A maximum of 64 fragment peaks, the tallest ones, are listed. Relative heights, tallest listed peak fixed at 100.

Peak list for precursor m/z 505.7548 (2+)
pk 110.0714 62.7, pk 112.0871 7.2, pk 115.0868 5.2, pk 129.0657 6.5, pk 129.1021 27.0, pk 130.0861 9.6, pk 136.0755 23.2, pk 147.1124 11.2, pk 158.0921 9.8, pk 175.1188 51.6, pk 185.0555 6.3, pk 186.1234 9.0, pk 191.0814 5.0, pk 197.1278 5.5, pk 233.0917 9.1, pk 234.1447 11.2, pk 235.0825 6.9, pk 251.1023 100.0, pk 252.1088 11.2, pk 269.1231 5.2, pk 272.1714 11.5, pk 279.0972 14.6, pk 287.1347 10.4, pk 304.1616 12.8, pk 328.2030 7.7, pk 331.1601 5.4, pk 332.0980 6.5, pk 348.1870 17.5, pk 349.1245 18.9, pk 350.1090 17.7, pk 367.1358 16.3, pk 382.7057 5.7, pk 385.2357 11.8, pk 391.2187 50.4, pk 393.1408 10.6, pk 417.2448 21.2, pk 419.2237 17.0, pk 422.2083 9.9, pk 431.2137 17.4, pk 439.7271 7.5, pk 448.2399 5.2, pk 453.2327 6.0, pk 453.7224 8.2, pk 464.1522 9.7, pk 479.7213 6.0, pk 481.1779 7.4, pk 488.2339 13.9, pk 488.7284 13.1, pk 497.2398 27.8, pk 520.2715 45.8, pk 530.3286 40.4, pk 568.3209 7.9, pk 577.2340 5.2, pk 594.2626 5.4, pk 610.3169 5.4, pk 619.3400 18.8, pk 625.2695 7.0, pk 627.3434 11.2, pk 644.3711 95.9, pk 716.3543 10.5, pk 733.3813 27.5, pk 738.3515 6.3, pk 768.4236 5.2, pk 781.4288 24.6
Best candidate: DNHNLIER (secure, 99%)
Elemental formula: C41H67N15O15
Monoisotopic mass: 1009.4941 Da
Mass error: +0.9 ppm
Share of listed intensity explained: 49%
Neutral mass: 1009.495 Da
Order not shown by the fragments: none
Peak labels: y1 = 175.12, y2 = 304.16, y3 = 417.24, y4 = 530.33, y5 = 644.37, y6 = 781.43, y6²⁺ = 391.22, y7²⁺ = 448.24, b3 = 367.14, b4 = 481.18, b5 = 594.26, y1-NH3 = 158.09, y2-NH3 = 287.13, y5-NH3 = 627.34, y6-NH3²⁺ = 382.71, y7-NH3²⁺ = 439.73, b3-H2O = 349.12, b3-NH3 = 350.11, b4-NH3 = 464.15, b5-NH3 = 577.23, precursor-NH3²⁺ = 497.24, int. NH = 252.11, H immonium = 110.07, R-NH3 immonium = 112.09
Likely interfering peptide: DYNVTANSK/2 at m/z 506.24, with y1 = 147.11, y2 = 234.14, b2 = 279.10, y3 = 348.19, b3 = 393.14, y4 = 419.22, y5 = 520.27, y6 = 619.34, y7 = 733.38

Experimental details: Biological source: Homo sapiens. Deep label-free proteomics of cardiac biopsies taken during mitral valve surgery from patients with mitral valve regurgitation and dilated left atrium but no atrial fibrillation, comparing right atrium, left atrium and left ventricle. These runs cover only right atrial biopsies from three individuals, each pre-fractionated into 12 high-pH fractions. Conditions of this sample: material: right atrium biopsy; clinical group: mitral valve regurgitation; fraction: 10. Protease for the digest: trypsin. The mass spectrometer used was Q Exactive, with HCD as the fragmentation method.